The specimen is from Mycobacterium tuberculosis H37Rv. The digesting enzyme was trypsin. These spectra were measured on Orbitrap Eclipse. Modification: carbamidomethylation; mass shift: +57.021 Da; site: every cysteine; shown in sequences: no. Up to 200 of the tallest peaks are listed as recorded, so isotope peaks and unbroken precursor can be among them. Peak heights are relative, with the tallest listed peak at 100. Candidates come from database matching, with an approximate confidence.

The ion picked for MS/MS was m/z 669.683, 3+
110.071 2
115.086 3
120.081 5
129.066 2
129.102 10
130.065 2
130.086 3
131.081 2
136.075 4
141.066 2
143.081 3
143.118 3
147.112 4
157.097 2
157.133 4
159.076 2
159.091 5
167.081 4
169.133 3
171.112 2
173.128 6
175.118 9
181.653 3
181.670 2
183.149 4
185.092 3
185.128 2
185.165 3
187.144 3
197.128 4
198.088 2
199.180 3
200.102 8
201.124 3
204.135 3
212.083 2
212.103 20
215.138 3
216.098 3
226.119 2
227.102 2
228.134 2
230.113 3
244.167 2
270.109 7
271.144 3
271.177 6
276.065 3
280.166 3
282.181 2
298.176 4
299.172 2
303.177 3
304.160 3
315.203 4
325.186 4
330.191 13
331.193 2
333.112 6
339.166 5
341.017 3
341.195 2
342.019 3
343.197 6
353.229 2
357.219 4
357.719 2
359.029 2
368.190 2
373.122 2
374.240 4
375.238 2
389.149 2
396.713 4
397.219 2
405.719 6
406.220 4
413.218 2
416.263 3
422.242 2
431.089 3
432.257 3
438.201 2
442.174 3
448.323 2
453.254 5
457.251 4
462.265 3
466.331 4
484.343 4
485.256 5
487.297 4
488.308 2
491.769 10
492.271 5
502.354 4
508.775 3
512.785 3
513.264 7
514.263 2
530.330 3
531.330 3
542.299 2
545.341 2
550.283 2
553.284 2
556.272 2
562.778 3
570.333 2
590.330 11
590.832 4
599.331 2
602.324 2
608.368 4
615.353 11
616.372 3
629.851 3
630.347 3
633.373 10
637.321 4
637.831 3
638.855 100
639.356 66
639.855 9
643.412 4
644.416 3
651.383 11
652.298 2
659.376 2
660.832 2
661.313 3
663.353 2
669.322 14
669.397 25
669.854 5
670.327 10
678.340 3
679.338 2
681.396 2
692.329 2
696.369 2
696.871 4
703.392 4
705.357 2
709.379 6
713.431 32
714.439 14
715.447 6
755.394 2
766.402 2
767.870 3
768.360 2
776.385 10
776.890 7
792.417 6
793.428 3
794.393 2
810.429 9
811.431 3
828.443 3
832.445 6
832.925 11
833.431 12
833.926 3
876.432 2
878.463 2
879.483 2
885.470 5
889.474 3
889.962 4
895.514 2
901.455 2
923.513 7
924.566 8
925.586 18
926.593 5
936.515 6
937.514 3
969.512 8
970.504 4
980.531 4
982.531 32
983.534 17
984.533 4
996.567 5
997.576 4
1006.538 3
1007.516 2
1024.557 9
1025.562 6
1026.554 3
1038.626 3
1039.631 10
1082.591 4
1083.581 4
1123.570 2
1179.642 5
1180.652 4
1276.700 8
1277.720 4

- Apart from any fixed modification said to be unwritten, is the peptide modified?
  The answer is no.

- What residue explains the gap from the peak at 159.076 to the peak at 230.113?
  That is a gap of 71.037, so it matches alanine (A) (residue mass 71.037).

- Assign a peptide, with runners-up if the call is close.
  ASALLCDPPLHENTLTVR (confidence 0.99)

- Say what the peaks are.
  110.071 = immonium H | 131.081 = a(2) | 141.066 = b(2)-18 | 159.076 = b(2) | 175.118 = y(1) | 212.103 = b(3)-18 | 230.113 = b(3) | 315.203 = a(4) | 325.186 = b(4)-18 | 343.197 = b(4) | 357.219 = y(3)-18 | 375.238 = y(3) | 389.149 = internal LCD | 485.256 = y(8)(2+) | 590.330 = y(10)(2+) | 590.832 = y(10)(2+) isotope | 629.851 = y(11)-18(2+) | 630.347 = y(11)-18(2+) isotope | 638.855 = y(11)(2+) | 639.356 = y(11)(2+) isotope | 639.855 = y(11)(2+) 2nd isotope | 696.369 = y(12)(2+) | 696.871 = y(12)(2+) isotope | 767.870 = y(13)-17(2+) | 776.385 = y(13)(2+) | 776.890 = y(13)(2+) isotope | 832.445 = y(7) | 832.925 = y(14)(2+) | 833.431 = y(14)(2+) isotope | 833.926 = y(14)(2+) 2nd isotope | 889.474 = y(15)(2+) | 969.512 = y(8) | 1082.591 = y(9) | 1179.642 = y(10) | 1180.652 = y(10) isotope | 1276.700 = y(11)
Likely interfering peptide: RPVCPVTLTPGDPALASVR, 3+, precursor 669.37. Ions: 353.229 = b(3) | 432.257 = y(4) | 545.341 = y(5) | 709.379 = b(6) | 713.431 = y(7) | 810.429 = b(7) | 923.513 = b(8) | 982.531 = y(10) | 1024.557 = b(9) | 1083.581 = y(11)